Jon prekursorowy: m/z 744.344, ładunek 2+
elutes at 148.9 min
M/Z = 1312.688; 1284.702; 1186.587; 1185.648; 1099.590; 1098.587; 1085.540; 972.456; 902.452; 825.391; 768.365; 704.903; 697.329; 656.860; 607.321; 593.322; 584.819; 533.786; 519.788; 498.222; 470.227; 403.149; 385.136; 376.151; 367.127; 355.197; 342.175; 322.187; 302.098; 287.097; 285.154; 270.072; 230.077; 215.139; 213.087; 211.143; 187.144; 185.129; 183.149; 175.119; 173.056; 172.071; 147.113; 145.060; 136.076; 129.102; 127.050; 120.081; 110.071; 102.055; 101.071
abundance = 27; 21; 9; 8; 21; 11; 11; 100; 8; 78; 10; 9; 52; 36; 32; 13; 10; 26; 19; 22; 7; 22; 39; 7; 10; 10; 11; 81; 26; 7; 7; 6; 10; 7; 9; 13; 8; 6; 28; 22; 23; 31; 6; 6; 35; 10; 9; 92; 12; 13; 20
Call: DGETLFGAPYDFR
How sure: almost certain
Elemental formula: C68H94N16O22 | Share of listed intensity explained: 60% | Bond coverage: 9 of 12 | Stretches of unproven order: D1-G2, P9-D11
Peak assignments: y1 (175.119), y2 (322.187), y5 (697.329), y6 (768.365), y7 (825.391), y8 (972.456), y9 (1085.540), y10 (1186.587), b2 (173.056), b3 (302.098), b4 (403.149), b4-H2O (385.136), b5-H2O (498.222), a2 (145.060), int TL-CO (187.144), int TL (215.139), int PYD (376.151), imm E (102.055), imm F (120.081), imm Y (136.076)

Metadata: Digestion was done with trypsin. Mass spectrometer used: Q Exactive.